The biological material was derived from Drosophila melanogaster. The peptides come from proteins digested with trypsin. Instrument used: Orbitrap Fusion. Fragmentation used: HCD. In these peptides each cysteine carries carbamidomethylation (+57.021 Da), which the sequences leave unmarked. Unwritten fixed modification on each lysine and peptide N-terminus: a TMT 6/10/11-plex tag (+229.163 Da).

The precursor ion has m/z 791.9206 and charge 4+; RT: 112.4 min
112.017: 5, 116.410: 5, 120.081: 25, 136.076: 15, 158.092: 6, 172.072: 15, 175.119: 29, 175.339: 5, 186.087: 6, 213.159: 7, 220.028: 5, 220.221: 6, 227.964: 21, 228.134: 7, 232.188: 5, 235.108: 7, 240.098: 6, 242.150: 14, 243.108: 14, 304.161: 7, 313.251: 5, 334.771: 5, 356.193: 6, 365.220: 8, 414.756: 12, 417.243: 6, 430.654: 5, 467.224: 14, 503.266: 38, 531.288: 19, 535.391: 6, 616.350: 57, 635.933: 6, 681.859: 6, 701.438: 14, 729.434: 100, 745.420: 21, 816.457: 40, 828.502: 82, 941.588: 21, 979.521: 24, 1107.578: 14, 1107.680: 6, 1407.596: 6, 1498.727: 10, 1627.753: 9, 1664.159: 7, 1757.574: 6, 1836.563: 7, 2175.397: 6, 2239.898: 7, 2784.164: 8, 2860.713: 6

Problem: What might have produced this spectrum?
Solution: TGDLIVIQLGNAIEDFEQYATLNIER, 0.99

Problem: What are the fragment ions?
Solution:
- Imm-F, 120.081
- Imm-Y, 136.076
- y1-17, 158.092
- internal GN, 172.072
- y1, 175.119
- internal NA, 186.087
- internal IV, 213.159
- internal LN, 228.134
- internal YA, 235.108
- internal IQ, 242.150
- internal GNA, 243.108
- y2, 304.161
- internal LGNA, 356.193
- y3, 417.243
- b3, 503.266
- y4, 531.288
- b4, 616.350
- a5, 701.438
- b5, 729.434
- y6, 745.420
- y7, 816.457
- b6, 828.502
- b7, 941.588
- y8, 979.521
- y9, 1107.578
- y12, 1498.727
- y13, 1627.753

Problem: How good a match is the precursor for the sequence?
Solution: Calculated m/z 791.9224 implies an error of -2.2 ppm.